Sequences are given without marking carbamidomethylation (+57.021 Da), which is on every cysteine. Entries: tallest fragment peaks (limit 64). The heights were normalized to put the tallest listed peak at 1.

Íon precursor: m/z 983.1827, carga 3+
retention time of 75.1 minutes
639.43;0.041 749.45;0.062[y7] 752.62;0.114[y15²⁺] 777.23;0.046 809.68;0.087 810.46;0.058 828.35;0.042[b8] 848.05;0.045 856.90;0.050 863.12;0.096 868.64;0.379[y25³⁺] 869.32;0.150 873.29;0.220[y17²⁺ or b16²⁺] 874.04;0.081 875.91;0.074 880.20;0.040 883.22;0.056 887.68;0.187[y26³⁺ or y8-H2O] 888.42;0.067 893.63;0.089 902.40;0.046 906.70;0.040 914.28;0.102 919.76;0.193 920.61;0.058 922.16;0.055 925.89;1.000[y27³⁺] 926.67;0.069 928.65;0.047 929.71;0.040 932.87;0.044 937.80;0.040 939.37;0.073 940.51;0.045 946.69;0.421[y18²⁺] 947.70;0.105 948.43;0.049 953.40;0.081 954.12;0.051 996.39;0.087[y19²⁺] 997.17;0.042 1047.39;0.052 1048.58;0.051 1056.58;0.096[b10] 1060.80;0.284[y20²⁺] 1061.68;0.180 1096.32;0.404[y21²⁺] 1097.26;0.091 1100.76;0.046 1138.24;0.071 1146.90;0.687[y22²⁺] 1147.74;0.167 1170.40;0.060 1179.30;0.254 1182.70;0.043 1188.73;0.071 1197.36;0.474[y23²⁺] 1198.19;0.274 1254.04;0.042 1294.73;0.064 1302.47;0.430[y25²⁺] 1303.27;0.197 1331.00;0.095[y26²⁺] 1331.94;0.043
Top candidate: [+42.0106]-MNGPLTTAEVFQLNSVAGGLRPGTISFK
Est. probability: 90%
Runners-up: none
Molecular formula: C131H211N35O40S
Calculated monoisotopic mass: 2946.5273 Da
Precursor error: -0.4 ppm
Matched intensity: 56%
Backbone bonds with an ion: 11 of 27
Protein's organism: Trypanosoma cruzi

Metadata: Organism: Trypanosoma cruzi Dm28c. Sample conditions: strain: Dm28c; genotype: wild type. Proteins were cut into peptides with trypsin. Data acquired on LTQ Orbitrap XL ETD. MS2 resolution: low (0.5 m/z tolerance).